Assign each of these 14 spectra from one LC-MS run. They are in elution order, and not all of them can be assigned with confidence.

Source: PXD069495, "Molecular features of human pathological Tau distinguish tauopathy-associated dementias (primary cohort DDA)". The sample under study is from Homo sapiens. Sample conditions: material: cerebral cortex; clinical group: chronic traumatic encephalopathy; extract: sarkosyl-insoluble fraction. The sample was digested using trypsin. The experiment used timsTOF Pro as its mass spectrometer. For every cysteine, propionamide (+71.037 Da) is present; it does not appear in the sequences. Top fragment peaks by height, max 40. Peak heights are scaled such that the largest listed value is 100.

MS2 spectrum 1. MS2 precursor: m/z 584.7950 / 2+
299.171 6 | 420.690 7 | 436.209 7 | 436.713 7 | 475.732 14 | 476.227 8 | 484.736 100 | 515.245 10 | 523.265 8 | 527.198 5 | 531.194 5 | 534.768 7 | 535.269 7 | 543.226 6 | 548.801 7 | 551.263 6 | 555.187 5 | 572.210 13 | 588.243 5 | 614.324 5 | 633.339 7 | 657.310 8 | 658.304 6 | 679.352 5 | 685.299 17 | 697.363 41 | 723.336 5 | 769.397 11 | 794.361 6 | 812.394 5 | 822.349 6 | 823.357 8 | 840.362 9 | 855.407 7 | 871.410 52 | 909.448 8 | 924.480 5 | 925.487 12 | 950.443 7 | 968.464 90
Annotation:
y6: 697.363
y7 +C: 871.410
y7(2+): 436.209
y8 +P: 968.464
y8(2+): 484.736
y6-H2O: 679.352
y8-H2O(2+): 475.732
y8-NH3(2+): 476.227
int PCGNE: 572.210
int PCGNEL: 685.299
y7(2+) M+1: 436.713
Best match: TVPCGNELHK - 0.90
Modified residues: only the fixed ones; From protein: Ras-related protein Rab-31 (RAB31, Q13636)

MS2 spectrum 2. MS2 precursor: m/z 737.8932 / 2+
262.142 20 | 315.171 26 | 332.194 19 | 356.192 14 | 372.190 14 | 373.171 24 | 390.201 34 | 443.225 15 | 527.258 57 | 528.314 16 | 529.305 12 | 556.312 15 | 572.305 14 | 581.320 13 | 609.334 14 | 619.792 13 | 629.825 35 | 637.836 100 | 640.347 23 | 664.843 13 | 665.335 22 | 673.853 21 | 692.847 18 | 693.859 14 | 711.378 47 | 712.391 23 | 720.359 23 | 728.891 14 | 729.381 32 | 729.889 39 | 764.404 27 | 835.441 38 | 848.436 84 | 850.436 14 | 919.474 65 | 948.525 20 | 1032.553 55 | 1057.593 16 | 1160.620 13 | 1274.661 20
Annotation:
y2 +DK: 262.142
y3 +Q: 390.201
y4 +H: 527.258
y5 +L: 640.347
y6 +A: 711.378
y6(2+): 356.192
y7 +H: 848.436
y8 +A: 919.474
y9 +L: 1032.553
y10 +Q: 1160.620
y11 +N: 1274.661
y11(2+): 637.836
b3 +TVN: 315.171
b4 +Q: 443.225
b5 +L: 556.312
b7 +AH: 764.404
b8 +A: 835.441
b9 +L: 948.525
b12(2+) +HQD: 664.843
y3-H2O: 372.190
y3-NH3: 373.171
y10-NH3(2+): 572.305
b6-H2O: 609.334
a5: 528.314
parent-H2O(2+): 728.891
parent-NH3(2+): 729.381
parent-NH3(2+) M+1: 729.889
Best match: TVNQLAHALHQDK - 0.99
Modified residues: none; From protein: Mitofusin-2 (MFN2, O95140)

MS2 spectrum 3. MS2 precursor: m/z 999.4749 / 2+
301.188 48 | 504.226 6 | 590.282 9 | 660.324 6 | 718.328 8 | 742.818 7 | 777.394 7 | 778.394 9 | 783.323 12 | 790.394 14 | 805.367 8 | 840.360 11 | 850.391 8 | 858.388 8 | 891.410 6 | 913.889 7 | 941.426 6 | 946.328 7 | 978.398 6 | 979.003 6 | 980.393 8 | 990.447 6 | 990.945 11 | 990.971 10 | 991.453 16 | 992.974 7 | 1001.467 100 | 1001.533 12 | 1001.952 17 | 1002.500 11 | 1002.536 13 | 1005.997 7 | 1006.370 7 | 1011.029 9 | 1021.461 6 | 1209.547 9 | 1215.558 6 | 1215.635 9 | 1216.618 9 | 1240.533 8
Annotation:
y3 +PGK: 301.188
y6 +SSD: 590.282
y8 +SL: 790.394
y13: 1215.635
y16(2+) +SNH: 777.394
b7: 783.323
b8 +G: 840.360
b10-H2O: 980.393
parent-NH3(2+): 990.971
Best match: ISEDSNHGSAPLSLSSDPGK - 0.90
Modified residues: none; From protein: 1-phosphatidylinositol 4,5-bisphosphate phosphodiesterase beta-1 (PLCB1, Q9NQ66)

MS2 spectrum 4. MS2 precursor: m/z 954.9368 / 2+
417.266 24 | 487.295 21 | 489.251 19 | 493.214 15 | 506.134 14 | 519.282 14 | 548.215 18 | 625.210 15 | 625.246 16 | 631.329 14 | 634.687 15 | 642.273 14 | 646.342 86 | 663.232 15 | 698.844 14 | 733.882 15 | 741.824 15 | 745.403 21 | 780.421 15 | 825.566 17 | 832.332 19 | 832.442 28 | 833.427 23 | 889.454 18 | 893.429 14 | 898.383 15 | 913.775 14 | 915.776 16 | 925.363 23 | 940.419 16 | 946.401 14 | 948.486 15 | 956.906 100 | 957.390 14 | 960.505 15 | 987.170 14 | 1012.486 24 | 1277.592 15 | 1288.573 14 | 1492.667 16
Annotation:
y5: 646.342
y6 +V: 745.403
y7 +S: 832.442
y8 +Q: 960.505
y13: 1492.667
Best match: ESLSSEDNSQSVQEELK - 0.90
Modified residues: none; From protein: Rab effector MyRIP (MYRIP, Q8NFW9)

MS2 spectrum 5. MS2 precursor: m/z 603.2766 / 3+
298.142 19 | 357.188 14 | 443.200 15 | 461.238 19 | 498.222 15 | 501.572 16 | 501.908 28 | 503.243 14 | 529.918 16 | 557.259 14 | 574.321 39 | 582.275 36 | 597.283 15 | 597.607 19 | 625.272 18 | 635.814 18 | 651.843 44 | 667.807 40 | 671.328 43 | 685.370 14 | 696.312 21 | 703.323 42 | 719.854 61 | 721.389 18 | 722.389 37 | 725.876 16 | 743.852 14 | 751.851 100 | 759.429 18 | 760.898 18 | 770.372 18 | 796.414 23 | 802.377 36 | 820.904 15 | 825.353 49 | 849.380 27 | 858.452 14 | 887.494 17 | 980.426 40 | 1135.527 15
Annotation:
y4: 461.238
y5 +L: 574.321
y6 +F: 721.389
y7 +H: 858.452
y8(2+) +M[Oxidation]: 503.243
y11(2+) +EAE: 667.807
y12(2+) +A: 703.323
y13(2+) +P: 751.851
y13(3+): 501.572
y14(2+) +T: 802.377
y12-CH4SO(2+): 671.328
y13-CH4SO(2+): 719.854
y14-CH4SO(2+): 770.372
int PAE: 298.142
int PAEAE: 498.222
y13(3+) M+1: 501.908
Best match: GM[Oxidation]TPAEAEM[Oxidation]HFLENAK - 0.99
Modified residues: oxidation on M2 and oxidation on M9; From protein: Band 4.1-like protein 3 (EPB41L3, Q9Y2J2)

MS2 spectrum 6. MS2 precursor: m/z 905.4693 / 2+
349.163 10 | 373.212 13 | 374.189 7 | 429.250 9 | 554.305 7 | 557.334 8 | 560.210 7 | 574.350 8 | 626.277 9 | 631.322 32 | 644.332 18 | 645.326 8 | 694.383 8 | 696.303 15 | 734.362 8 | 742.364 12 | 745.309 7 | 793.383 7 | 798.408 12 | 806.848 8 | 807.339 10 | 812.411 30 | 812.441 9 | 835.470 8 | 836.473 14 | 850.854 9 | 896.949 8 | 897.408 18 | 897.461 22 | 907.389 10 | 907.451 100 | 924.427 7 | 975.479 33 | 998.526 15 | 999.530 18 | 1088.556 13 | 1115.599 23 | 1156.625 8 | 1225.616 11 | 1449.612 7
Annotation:
y3 +PEK: 373.212
y6 +PSS: 644.332
y8 +PA: 812.411
y9 +Y: 975.479
y10 +L: 1088.556
y11 +H: 1225.616
y14(2+) +IQE: 798.408
b7: 835.470
b8 +Y: 998.526
parent-NH3(2+): 896.949
b8 M+1: 999.530
Best match: LTIQEHLYPAPSSPEK - 0.90
Modified residues: none; From protein: Protein FAM171A1 (FAM171A1, Q5VUB5)

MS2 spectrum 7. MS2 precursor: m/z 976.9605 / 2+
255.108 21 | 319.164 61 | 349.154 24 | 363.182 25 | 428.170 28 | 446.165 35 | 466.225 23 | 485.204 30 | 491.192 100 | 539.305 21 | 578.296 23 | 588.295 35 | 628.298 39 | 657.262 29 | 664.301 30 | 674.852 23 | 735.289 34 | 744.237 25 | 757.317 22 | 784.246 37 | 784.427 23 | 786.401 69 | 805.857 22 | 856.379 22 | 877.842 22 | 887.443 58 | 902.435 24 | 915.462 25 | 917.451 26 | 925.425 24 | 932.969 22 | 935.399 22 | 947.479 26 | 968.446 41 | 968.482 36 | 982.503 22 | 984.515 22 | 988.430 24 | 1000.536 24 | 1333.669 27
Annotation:
y11: 947.479
b7-CH4SO: 628.298
b10-H2O: 988.430
parent-NH3(2+): 968.446
Best match: GSM[Oxidation]ESLALSNATGLSADGGAK - 0.60

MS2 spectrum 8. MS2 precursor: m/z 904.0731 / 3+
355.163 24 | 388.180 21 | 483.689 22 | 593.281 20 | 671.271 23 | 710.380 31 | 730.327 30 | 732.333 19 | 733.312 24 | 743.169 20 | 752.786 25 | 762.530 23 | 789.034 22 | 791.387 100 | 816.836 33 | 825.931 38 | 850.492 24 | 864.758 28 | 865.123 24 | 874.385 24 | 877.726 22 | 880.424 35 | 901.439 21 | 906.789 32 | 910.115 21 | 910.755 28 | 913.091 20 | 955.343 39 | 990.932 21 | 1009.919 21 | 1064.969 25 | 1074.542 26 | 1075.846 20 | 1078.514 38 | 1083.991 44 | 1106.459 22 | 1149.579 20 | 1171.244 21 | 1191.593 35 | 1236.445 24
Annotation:
y5: 593.281
y7 +PT: 791.387
y9 +CL: 1078.514
y10 +L: 1191.593
y17(2+): 990.932
y19(2+) +SV: 1083.991
b7: 730.327
Best match: GTNPCSVNNGDCSQLCLPTSETTR - 0.90
Modified residues: only the fixed ones; From protein: Prolow-density lipoprotein receptor-related protein 1 (LRP1, Q07954)

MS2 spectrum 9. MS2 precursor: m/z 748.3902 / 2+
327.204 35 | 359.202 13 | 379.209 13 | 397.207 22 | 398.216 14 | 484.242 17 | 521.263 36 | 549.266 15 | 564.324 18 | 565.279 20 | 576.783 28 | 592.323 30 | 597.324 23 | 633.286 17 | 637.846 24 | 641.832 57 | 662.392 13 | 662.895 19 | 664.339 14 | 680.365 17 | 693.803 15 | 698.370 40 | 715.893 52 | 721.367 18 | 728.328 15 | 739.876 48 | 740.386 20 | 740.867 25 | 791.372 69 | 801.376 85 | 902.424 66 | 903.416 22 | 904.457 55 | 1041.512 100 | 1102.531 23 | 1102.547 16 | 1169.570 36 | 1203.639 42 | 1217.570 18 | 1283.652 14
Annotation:
y6: 791.372
y7 +L: 904.457
y8 +H: 1041.512
y8(2+): 521.263
y9 +Q: 1169.570
y10(2+) +I: 641.832
b3 +NVI: 327.204
b5 +QH: 592.323
y9-NH3(2+): 576.783
a5: 564.324
parent-NH3(2+): 739.876
int IQH: 379.209
Best match: NVIQHLEMELNR - 0.90
Modified residues: none; From protein: Kinesin heavy chain isoform 5C (KIF5C, O60282)

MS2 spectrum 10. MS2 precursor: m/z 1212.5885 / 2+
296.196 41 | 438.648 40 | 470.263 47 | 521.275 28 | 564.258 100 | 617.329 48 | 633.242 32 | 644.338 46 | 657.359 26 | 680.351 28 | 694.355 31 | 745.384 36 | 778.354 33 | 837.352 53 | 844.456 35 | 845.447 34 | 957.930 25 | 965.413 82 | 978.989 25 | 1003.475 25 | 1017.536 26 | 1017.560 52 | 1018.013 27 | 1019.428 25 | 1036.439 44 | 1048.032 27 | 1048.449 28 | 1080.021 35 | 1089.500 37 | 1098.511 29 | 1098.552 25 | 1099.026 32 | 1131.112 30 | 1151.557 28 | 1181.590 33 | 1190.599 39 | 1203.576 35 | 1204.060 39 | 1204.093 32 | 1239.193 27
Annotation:
y4: 564.258
y7 +DSA: 837.352
y8 +Q: 965.413
y9 +A: 1036.439
y19(2+): 1098.511
b4: 470.263
b5 +F: 617.329
b6 +Q: 745.384
b7 +V: 844.456
y9-NH3: 1019.428
b10-CH4SO: 1098.552
parent-H2O(2+): 1203.576
parent-NH3(2+): 1204.060
Best match: VEQLFQVM[Oxidation]NGILAQDSACSQR - 0.90
Modified residues: oxidation on M8; From protein: DNA-dependent protein kinase catalytic subunit (PRKDC, P78527)

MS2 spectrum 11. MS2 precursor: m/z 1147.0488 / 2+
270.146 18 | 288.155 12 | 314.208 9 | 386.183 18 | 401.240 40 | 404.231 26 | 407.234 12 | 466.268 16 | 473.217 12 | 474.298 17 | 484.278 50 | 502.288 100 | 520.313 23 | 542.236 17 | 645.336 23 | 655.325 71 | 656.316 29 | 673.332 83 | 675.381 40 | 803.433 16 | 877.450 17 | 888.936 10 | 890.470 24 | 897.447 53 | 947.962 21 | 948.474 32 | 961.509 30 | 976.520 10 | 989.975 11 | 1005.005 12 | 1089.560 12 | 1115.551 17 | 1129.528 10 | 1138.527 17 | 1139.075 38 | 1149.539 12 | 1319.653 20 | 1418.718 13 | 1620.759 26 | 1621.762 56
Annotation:
y3 +M[Oxidation]LK: 407.234
y4 +I: 520.313
y14: 1620.759
y18(2+): 989.975
b3 +WQA: 386.183
b4 +S: 473.217
b6 +SL: 673.332
y11-H2O: 1319.653
b5-H2O: 542.236
b6-H2O: 655.325
b6-NH3: 656.316
a6: 645.336
parent-NH3(2+): 1138.527
int SSL-H2O: 270.146
int SSL: 288.155
Best match: WQASSLPADDLCTENAIM[Oxidation]LK - 0.90
Modified residues: oxidation on M18; From protein: Cytoplasmic dynein 1 heavy chain 1 (DYNC1H1, Q14204)

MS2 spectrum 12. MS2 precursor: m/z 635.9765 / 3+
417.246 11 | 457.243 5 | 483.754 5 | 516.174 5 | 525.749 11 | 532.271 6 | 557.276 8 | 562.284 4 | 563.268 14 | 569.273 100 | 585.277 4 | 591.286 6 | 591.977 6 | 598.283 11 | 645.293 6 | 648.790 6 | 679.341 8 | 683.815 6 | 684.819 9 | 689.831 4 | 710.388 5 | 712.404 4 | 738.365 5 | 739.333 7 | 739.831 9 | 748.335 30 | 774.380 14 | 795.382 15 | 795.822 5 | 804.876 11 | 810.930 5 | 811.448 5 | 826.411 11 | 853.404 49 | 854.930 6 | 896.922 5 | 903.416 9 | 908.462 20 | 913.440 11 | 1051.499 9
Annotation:
y3 +ELR: 417.246
y4 +D: 532.271
y5 +F: 679.341
y6 +F: 826.411
y7 +S: 913.440
y8(2+) +H: 525.749
y11(2+) +ACA: 683.815
y12(2+) +E: 748.335
y13(2+) +L: 804.876
y14(2+) +P: 853.404
y14(3+): 569.273
y15(2+) +S: 896.922
y15(3+): 598.283
y12-H2O(2+): 739.333
y12-NH3(2+): 739.831
Best match: LSPLEACAHSFFDELR - 0.99
Modified residues: only the fixed ones; From protein: Glycogen synthase kinase-3 alpha (GSK3A, P49840)

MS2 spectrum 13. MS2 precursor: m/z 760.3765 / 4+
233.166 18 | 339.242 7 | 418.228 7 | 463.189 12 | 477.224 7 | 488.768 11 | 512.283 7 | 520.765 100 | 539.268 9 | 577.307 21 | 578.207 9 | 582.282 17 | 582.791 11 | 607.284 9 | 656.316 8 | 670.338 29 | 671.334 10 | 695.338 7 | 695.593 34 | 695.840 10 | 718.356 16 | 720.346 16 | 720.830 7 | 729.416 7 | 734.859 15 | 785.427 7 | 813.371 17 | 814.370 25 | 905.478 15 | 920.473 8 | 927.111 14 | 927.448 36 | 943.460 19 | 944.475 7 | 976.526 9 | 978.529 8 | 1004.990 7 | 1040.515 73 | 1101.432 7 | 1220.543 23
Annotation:
y6: 718.356
y8 +PQ: 943.460
y9 +P: 1040.515
y9(2+): 520.765
y10(2+) +I: 577.307
y12(2+) +AD: 670.338
y13(2+) +E: 734.859
y14(3+) +F: 539.268
y20(2+): 1220.543
y23(4+) +PLK: 695.338
y4-CH4SO: 418.228
y9-CH4SO: 976.526
y9-CH4SO(2+): 488.768
a2: 233.166
int PLK: 339.242
Best match: FIPLKPCFYQDFEADIPPQHVSM[Oxidation]TK - 0.90
Modified residues: oxidation on M23; From protein: Secretory carrier-associated membrane protein 5 (SCAMP5, Q8TAC9)

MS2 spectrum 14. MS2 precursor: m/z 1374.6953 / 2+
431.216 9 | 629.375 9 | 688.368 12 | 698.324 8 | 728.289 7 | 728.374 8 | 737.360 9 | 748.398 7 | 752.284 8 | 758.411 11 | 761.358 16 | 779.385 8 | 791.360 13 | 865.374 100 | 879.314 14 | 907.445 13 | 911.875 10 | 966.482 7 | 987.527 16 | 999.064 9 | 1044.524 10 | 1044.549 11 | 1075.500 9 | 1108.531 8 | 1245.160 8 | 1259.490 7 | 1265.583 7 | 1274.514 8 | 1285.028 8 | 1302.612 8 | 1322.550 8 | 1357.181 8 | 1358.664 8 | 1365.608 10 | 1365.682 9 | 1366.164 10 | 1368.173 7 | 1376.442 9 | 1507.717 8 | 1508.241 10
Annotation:
y5: 629.375
y6 +E: 758.411
y8 +TQ: 987.527
y9 +G: 1044.549
y19(2+): 999.064
b6: 752.284
b7 +I: 865.374
b9 +PI: 1075.500
parent-H2O(2+): 1365.682
parent-NH3(2+): 1366.164
Best match: CLADDYIPISAALSSLGTQEVNQLR - 0.90
Modified residues: only the fixed ones; From protein: Sorting nexin-32 (SNX32, Q86XE0)